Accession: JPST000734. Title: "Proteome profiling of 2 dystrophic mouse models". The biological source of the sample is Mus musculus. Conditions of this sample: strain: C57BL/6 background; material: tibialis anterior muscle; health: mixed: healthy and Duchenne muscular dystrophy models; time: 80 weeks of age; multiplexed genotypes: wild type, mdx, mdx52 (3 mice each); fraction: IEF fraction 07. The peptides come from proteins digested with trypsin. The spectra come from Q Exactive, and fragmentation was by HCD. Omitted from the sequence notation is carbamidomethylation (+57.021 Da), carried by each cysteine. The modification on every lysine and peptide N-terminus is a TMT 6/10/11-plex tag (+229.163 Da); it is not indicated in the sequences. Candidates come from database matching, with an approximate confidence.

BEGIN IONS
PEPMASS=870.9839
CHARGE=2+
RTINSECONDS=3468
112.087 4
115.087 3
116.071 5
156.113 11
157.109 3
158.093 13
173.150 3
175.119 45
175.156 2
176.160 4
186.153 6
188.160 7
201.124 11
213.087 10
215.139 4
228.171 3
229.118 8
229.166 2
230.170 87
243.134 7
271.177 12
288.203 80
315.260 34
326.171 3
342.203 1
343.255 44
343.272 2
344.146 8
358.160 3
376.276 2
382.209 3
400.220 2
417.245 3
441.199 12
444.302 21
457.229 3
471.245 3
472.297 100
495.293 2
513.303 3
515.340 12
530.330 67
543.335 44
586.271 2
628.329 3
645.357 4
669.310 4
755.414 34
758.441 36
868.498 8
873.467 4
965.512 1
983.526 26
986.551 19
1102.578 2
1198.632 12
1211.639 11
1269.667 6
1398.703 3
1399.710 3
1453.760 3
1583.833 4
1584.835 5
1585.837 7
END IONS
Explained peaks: 175.119 = y1 +R; 288.203 = y2 +L; 417.245 = y3 +E; 530.330 = y4 +L; 645.357 = y5 +D; 758.441 = y6 +L; 873.467 = y7 +D; 986.551 = y8 +I; 1198.632 = y10 +PD; 1269.667 = y11 +A; 1398.703 = y12 +E; 343.255 = b1 +L; 472.297 = b2 +E; 543.335 = b3 +A; 755.414 = b5 +PD; 868.498 = b6 +I; 983.526 = b7 +D; 1211.639 = b9 +LD; 1453.760 = b11 +LE; 157.109 = y1-H2O; 158.093 = y1-NH3; 271.177 = y2-NH3; 400.220 = y3-NH3; 513.303 = y4-NH3; 628.329 = y5-NH3; 965.512 = b7-H2O; 315.260 = a1; 444.302 = a2; 515.340 = a3; 201.124 = DI-CO internal; 213.087 = PD internal; 215.139 = LE-CO internal; 229.118 = DI internal; 243.134 = LE internal; 326.171 = PDI internal; 342.203 = IDL internal; 344.146 = DID internal; 358.160 = DLE internal; 441.199 = PDID internal; 457.229 = DIDL internal; 471.245 = LDLE internal; 669.310 = PDIDLD internal; 112.087 = immonium R-NH3; 230.170 = cleaved tag; 1399.710 = y12+i
Plausible peptides: {"LEAPDIDLDLELR": "99%"}
Modifications: only the fixed ones
Formula: C74[13C]4H130N17[15N]O26
Calculated mass: 1739.9508 Da
Mass error: +1.4 ppm
Measured neutral mass: 1739.953 Da